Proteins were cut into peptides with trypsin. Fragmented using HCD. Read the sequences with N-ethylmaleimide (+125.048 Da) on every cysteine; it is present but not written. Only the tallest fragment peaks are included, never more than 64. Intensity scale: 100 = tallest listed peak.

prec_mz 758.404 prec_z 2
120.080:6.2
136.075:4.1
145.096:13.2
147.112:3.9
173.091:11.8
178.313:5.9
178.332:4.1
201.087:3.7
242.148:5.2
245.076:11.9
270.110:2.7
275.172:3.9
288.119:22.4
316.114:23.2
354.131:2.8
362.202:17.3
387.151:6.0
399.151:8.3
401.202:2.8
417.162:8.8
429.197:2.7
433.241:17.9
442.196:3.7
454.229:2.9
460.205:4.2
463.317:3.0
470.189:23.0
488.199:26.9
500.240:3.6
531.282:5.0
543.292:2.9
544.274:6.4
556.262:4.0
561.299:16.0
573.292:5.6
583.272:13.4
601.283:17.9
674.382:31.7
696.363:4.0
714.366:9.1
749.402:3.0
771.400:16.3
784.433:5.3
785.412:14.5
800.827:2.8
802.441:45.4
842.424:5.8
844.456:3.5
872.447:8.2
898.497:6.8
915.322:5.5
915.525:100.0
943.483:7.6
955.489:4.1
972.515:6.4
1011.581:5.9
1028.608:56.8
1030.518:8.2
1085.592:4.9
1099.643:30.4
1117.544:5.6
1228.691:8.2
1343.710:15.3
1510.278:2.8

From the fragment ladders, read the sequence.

The neutral mass is 1514.793 Da for the 2+ precursor at m/z 758.404.

In the y series, reading runs from the C-terminus and begins at water plus a proton (19.018):
y1 147.112: +128.094 = K
y2 275.172: +128.060 = Q
y3 362.202: +87.030 = S
y4 433.241: +71.039 = A
y5 561.299: +128.058 = Q
y6 674.382: +113.083 = L/I
y7 802.441: +128.059 = Q
y8 915.525: +113.084 = L/I
y9 1028.608: +113.083 = L/I
y10 1099.643: +71.035 = A
y11 1228.691: +129.048 = E
y12 1343.710: +115.019 = D
End of the y ladder to MH+: 172.09 = a gap (could be A + T, in either order)

Start at 1.007 (a proton) and follow the b series from the N-terminus:
b2 173.091: +172.084 = a gap (could be A + T, in either order)
b3 288.119: +115.028 = D
b4 417.162: +129.043 = E
b5 488.199: +71.037 = A
b6 601.283: +113.084 = L/I
b7 714.366: +113.083 = L/I
b8 842.424: +128.058 = Q

These steps get as far as {172.084}DEALLQLQASQK, leaving the gaps open. Any L could be I.

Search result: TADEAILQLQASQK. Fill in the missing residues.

172.084 Da is TA, whose residues add up to 172.085.
Calculated mass 1514.794 Da; observed 1514.793 Da.

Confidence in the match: 0.99
Identified fragments: a2 = 145.096; y1 = 147.112; b2 = 173.091; int EA = 201.087; int LQ = 242.148; int DE = 245.076; b3-H2O = 270.110; y2 = 275.172; b3 = 288.119; int ADE = 316.114; y3 = 362.202; int ADEA = 387.151; b4-H2O = 399.151; b4 = 417.162; int DEAI = 429.197; y4 = 433.241; a5 = 460.205; b5-H2O = 470.189; b5 = 488.199; y5-H2O = 543.292; y5-NH3 = 544.274; y5 = 561.299; b6-H2O = 583.272; b6 = 601.283; y6 = 674.382; b7 = 714.366; prec-H2O(2+) = 749.402; y7-H2O = 784.433; y7-NH3 = 785.412; y7 = 802.441; b8 = 842.424; y8-NH3 = 898.497; y8 = 915.525; y9-NH3 = 1011.581; y9 = 1028.608; y10 = 1099.643; y11 = 1228.691; y12 = 1343.710